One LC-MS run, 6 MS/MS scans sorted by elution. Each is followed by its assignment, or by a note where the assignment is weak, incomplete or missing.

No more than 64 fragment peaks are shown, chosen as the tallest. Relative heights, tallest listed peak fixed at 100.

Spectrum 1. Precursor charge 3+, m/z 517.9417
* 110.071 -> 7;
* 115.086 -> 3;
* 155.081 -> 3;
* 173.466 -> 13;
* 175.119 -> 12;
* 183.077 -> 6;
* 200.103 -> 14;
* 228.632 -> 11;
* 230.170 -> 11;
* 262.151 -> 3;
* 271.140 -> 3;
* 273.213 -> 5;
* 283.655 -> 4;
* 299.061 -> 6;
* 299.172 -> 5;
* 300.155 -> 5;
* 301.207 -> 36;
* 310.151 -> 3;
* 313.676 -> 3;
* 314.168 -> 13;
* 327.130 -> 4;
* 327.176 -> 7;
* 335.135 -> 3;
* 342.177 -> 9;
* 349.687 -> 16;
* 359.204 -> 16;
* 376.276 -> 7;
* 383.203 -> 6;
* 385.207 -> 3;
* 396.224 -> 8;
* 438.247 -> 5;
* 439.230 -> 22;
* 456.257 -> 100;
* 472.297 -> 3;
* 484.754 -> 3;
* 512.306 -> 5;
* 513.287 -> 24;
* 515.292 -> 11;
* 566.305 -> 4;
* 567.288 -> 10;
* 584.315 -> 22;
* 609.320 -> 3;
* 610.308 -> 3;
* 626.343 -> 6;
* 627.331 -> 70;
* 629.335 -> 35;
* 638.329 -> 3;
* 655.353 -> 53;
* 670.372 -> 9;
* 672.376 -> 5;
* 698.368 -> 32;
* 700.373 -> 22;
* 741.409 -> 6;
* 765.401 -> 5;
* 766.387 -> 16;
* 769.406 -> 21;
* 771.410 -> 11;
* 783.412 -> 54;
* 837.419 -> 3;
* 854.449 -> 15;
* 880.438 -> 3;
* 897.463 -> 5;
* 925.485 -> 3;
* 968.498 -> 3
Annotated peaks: 175.119 [y1 +R]; 262.151 [y2 +S]; 359.204 [y3 +P]; 456.257 [y4 +P]; 228.632 [y4(2+)]; 584.315 [y5 +Q]; 655.353 [y6 +A]; 783.412 [y7 +Q]; 854.449 [y8 +A]; 925.485 [y9 +A]; 301.207 [b1 +[TMT6plex]-A]; 513.287 [b3 +PN[Deamidated]]; 627.331 [b4 +N]; 698.368 [b5 +A]; 769.406 [b6 +A]; 897.463 [b7 +Q]; 968.498 [b8 +A]; 342.177 [y3-17]; 438.247 [y4-18]; 439.230 [y4-17]; 566.305 [y5-18]; 567.288 [y5-17]; 283.655 [y5-18(2+)]; 638.329 [y6-17]; 765.401 [y7-18]; 766.387 [y7-17]; 383.203 [y7-18(2+)]; 837.419 [y8-17]; 609.320 [b4-18]; 610.308 [b4-17]; 880.438 [b7-17]; 273.213 [a1]; 670.372 [a5]; 741.409 [a6]; 200.103 [int. AQ]; 271.140 [int. AAQ]; 327.130 [int. PN[Deamidated]N]; 230.170 [cleaved tag]
Possible identities:
- [TMT6plex]-APN[Deamidated]NAAQAQPPSR (65%)
- [TMT6plex]-APNN[Deamidated]AAQAQPPSR (30%)
Localization is not certain.

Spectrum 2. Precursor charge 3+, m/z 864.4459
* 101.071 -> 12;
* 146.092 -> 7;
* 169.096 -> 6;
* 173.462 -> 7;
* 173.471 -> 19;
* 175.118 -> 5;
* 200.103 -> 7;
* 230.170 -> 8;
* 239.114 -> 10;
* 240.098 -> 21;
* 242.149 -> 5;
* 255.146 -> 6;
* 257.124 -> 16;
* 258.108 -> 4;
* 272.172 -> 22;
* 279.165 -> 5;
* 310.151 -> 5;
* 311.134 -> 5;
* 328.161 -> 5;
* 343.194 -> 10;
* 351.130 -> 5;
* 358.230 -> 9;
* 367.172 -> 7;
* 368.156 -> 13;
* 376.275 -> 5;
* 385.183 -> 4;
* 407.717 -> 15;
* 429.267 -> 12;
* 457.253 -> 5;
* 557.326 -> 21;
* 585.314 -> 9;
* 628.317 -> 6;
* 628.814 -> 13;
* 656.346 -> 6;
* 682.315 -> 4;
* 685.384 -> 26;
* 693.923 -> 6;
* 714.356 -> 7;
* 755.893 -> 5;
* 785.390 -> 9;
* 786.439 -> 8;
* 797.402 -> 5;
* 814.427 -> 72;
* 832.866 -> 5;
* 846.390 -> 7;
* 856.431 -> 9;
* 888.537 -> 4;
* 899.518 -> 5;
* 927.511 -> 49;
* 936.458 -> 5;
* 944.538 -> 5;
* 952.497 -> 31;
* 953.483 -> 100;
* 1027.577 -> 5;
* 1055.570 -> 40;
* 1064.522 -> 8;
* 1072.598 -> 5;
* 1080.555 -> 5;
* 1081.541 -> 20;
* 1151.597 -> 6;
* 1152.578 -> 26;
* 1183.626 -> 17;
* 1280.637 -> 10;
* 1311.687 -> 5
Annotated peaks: 175.118 [y1 +R]; 272.172 [y2 +P]; 457.253 [y4 +GQ]; 585.314 [y5 +Q]; 714.356 [y6 +Q[Deamidated]]; 785.390 [y7 +A]; 856.431 [y8 +A]; 953.483 [y9 +P]; 1081.541 [y10 +Q]; 1152.578 [y11 +A]; 1280.637 [y12 +Q]; 358.230 [b1 +[TMT6plex]-Q]; 429.267 [b2 +A]; 557.326 [b3 +Q]; 685.384 [b4 +Q]; 814.427 [b5 +E]; 927.511 [b6 +L]; 1055.570 [b7 +Q]; 1183.626 [b8 +Q]; 1311.687 [b9 +Q]; 255.146 [y2-17]; 936.458 [y9-17]; 1064.522 [y10-17]; 797.402 [b5-17]; 899.518 [a6]; 1027.577 [a7]; 169.096 [int. PA]; 200.103 [int. AQ]; 240.098 [int. QE-18]; 242.149 [int. LQ]; 257.124 [int. QQ]; 258.108 [int. QE]; 328.161 [int. AQQ]; 385.183 [int. QQQ]; 101.071 [imm(Q)]; 230.170 [cleaved tag]
Possible identities:
- [TMT6plex]-QAQQELQQQQAQPAAQ[Deamidated]QGQPR (90%)
- [TMT6plex]-QAQQELQQQQAQPAAQQ[Deamidated]GQPR (5%)
Localization is not certain.
Residues whose order the peaks leave open: G18-Q19

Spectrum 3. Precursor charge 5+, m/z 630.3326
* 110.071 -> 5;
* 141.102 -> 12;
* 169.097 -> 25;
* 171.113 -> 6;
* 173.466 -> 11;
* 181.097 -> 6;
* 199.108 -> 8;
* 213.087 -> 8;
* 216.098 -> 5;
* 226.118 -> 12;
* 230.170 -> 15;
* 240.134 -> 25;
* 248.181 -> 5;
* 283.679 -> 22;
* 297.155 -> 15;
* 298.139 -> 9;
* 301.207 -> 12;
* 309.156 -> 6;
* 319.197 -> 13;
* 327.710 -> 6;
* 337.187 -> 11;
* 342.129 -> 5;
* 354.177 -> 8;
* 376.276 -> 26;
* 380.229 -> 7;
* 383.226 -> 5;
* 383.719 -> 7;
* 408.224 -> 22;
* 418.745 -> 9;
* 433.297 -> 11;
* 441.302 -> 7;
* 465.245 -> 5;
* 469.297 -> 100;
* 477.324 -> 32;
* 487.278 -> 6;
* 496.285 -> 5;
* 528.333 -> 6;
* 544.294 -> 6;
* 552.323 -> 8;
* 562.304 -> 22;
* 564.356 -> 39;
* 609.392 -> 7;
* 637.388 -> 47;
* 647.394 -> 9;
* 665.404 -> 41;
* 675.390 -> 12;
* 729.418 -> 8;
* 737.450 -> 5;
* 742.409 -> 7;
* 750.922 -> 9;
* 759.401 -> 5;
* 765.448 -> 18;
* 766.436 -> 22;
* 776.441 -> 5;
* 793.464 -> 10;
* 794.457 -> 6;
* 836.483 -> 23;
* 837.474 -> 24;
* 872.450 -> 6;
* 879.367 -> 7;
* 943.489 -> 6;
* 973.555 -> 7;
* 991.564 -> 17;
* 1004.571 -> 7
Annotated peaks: 376.276 [y1 +K[TMT6plex]]; 477.324 [y2 +T]; 564.356 [y3 +S]; 665.404 [y4 +T]; 793.464 [y5 +Q]; 991.564 [y7 +PT]; 496.285 [y7(2+)]; 301.207 [b1 +[TMT6plex]-A]; 469.297 [b3 +PA]; 637.388 [b5 +PA]; 765.448 [b6 +Q]; 836.483 [b7 +A]; 1004.571 [b9 +PA]; 647.394 [y4-18]; 776.441 [y5-17]; 973.555 [y7-18]; 487.278 [y7-18(2+)]; 441.302 [a3]; 609.392 [a5]; 737.450 [a6]; 141.102 [int. PA-28]; 169.097 [int. PA]; 171.113 [int. TP-28]; 181.097 [int. TP-18]; 199.108 [int. TP]; 216.098 [int. QS]; 226.118 [int. PQ]; 240.134 [int. APA]; 297.155 [int. PAQ]; 337.187 [int. PAPA]; 354.177 [int. PQQ]; 408.224 [int. PAPAA]; 465.245 [int. PAPAQ]; 230.170 [cleaved tag]
Possible identities:
- [TMT6plex]-APAPAQAPAPAAPQQQSEN[Deamidated]TPTQTSTK[TMT6plex] (35%)
- [TMT6plex]-APAPAQAPAPAAPQQQSENTPTQTSTK[TMT6plex] picked at isotope +1 (20%)
- [TMT6plex]-APAPAQAPAPAAPQ[Deamidated]QQSENTPTQTSTK[TMT6plex] (10%)
- [TMT6plex]-APAPAQAPAPAAPQQQ[Deamidated]SENTPTQTSTK[TMT6plex] (10%)
The extra dalton could be deamidation or an isotope peak.

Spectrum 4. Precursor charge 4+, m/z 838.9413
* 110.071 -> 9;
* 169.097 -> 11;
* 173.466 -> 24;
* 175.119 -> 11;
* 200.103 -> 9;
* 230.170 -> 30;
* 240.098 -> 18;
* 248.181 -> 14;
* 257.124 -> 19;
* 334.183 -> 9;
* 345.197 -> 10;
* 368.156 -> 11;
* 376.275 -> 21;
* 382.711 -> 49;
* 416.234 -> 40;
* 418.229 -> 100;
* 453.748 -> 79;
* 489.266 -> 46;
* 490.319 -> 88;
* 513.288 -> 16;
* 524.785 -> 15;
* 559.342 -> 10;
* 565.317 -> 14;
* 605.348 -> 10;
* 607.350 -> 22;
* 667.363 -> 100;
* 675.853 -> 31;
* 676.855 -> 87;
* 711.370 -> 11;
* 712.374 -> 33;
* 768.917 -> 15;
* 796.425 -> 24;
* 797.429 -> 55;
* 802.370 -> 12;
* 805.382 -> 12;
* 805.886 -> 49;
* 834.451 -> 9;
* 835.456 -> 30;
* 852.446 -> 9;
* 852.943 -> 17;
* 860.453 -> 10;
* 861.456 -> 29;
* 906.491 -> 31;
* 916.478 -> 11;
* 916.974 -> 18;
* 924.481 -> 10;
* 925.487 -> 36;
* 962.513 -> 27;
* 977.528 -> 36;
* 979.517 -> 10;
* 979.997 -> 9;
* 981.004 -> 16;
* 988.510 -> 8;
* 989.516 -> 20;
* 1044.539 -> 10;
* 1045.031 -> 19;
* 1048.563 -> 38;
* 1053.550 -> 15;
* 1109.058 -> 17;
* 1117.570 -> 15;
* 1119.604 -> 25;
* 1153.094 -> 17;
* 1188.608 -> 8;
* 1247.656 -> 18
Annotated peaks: 376.275 [y1 +K[TMT6plex]]; 490.319 [y3 +GG]; 605.348 [y4 +N[Deamidated]]; 675.853 [y10(2+)]; 711.370 [y11(2+) +A]; 796.425 [y13(2+) +GL]; 860.453 [y14(2+) +Q]; 924.481 [y15(2+) +Q]; 988.510 [y16(2+) +Q]; 345.197 [b1 +[TMT6plex]-D]; 416.234 [b2 +A]; 513.288 [b3 +P]; 667.363 [b5 +PG]; 835.456 [b7 +PA]; 906.491 [b8 +A]; 977.528 [b9 +A]; 1048.563 [b10 +A]; 1119.604 [b11 +A]; 1247.656 [b12 +Q]; 979.997 [y16-17(2+)]; 110.071 [imm(H)]; 230.170 [cleaved tag]
Possible identities:
- [TMT6plex]-DAPPGPAAAAAQQQQQGLAPPREEHN[Deamidated]GGK[TMT6plex] picked at isotope +2 (90%)
Residues whose order the peaks leave open: P4-G5, P6-A7, G17-L18, P20-H25

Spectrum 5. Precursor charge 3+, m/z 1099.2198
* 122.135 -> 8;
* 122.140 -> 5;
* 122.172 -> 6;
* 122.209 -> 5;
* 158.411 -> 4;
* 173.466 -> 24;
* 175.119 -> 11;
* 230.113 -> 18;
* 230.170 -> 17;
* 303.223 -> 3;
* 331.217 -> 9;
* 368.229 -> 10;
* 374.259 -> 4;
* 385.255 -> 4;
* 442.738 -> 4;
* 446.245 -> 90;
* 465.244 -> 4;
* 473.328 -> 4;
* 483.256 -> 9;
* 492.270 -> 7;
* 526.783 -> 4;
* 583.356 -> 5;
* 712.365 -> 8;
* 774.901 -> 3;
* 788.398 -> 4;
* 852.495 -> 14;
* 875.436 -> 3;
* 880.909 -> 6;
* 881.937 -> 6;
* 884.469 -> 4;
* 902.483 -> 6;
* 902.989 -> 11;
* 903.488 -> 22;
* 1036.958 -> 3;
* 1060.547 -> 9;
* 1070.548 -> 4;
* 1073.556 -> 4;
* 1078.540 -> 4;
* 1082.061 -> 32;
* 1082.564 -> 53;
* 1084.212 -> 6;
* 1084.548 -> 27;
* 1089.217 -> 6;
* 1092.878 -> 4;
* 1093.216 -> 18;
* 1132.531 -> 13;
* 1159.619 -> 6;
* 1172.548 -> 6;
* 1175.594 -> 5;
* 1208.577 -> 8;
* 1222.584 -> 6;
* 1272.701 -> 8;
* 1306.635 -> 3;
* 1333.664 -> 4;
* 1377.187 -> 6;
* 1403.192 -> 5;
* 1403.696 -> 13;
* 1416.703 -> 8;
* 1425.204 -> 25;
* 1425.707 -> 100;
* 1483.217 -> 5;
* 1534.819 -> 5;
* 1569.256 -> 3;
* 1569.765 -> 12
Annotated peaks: 175.119 [y1 +R]; 385.255 [y3 +PL]; 583.356 [y5 +PT]; 852.495 [y8 +PAT]; 1534.819 [y15]; 902.989 [y17(2+) +NR]; 1082.061 [y21(2+)]; 1425.204 [y29(2+)]; 331.217 [b1 +[TMT6plex]-T]; 446.245 [b2 +D]; 788.398 [b6]; 875.436 [b7 +S]; 1132.531 [b10 +AAD]; 880.909 [b16(2+)]; 1172.548 [b22(2+)]; 368.229 [y3-17]; 1073.556 [y21-17(2+)]; 1416.703 [y29-17(2+)]; 303.223 [a1]; 1092.878 [precursor-18(3+)]; 1093.216 [precursor-17(3+)]; 230.113 [int. SAA]; 230.170 [cleaved tag]; 903.488 [y17(2+) 13C]; 1082.564 [y21(2+) 13C]; 1425.707 [y29(2+) 13C]
Possible identities:
- [TMT6plex]-TDPSGTSAADASAENRPSPSTNVPATPTPLR picked at isotope +1 (90%)
Residues whose order the peaks leave open: P3-T6, A8-D10, A11-E14, N15-R16, P17-N22, P24-T26, P27-T28, P29-L30

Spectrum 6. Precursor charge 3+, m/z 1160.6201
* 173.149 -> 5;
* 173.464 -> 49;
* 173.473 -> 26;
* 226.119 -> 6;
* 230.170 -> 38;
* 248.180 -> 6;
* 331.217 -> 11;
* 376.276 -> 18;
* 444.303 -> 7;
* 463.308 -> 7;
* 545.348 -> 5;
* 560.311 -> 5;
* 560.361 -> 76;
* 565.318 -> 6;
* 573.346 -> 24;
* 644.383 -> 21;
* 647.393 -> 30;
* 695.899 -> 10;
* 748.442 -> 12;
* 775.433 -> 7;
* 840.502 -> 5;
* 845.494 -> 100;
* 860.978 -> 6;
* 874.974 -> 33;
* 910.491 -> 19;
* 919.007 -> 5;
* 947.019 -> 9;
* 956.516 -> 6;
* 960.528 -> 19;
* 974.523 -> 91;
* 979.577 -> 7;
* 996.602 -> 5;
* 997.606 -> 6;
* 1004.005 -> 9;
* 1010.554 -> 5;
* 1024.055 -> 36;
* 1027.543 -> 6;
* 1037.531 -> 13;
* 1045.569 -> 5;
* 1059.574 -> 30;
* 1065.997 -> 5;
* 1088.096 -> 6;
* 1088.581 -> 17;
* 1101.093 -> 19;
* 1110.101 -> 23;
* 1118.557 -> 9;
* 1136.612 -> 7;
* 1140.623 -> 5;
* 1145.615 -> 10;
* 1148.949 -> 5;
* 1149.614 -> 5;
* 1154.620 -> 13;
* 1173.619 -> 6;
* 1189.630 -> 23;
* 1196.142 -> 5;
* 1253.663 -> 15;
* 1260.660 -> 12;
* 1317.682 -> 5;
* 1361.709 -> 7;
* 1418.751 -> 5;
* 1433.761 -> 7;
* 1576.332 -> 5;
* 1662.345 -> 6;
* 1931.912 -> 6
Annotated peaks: 376.276 [y1 +K[TMT6plex]]; 463.308 [y2 +S]; 560.361 [y3 +P]; 647.393 [y4 +S]; 748.442 [y5 +T]; 845.494 [y6 +P]; 1088.581 [y8 +NE]; 1189.630 [y9 +T]; 1260.660 [y10 +A]; 1361.709 [y11 +T]; 331.217 [b1 +[TMT6plex]-T]; 444.303 [b2 +L]; 573.346 [b3 +E]; 644.383 [b4 +A]; 840.502 [b6 +PV]; 996.602 [b7 +R]; 695.899 [b11(2+)]; 874.974 [b15(2+)]; 910.491 [b16(2+) +A]; 1024.055 [b18(2+) +QV]; 1059.574 [b19(2+) +A]; 1110.101 [b20(2+) +T]; 1145.615 [b21(2+) +A]; 1196.142 [b22(2+) +T]; 1317.682 [b24(2+) +NE]; 979.577 [b7-17]; 1101.093 [b20-18(2+)]; 1136.612 [b21-18(2+)]; 545.348 [a3]; 1154.620 [precursor-17(3+)]; 230.170 [cleaved tag]; 997.606 [b7 13C]
Possible identities:
- [TMT6plex]-TLEAPVRPPAEGTAEAQVATATNEPTSPSK[TMT6plex] picked at isotope +1 (99%)
Residues whose order the peaks leave open: P5-V6, P8-E11, G12-E15, Q17-V18, N23-E24

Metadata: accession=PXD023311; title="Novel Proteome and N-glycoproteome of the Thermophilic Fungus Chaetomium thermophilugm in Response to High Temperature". The sample material stems from Thermochaetoides thermophila. The study asks how the thermophilic fungus Chaetomium thermophilum adapts to high temperature. Mycelia grown for 3 days at the minimum, optimum and maximum growth temperatures (30, 50 and 55 °C) were compared by TMT-labelled quantitative proteomics and HILIC-enriched N-glycoproteomics. Conditions of this sample: strain: CGMCC 3.17990; material: mycelium; medium: CCM medium; time: 3 days growth; temperature: 30, 50 and 55 °C mixed in one TMT set; fraction: 4. Protease: trypsin. Fragmentation by HCD; spectra measured on Q Exactive Plus.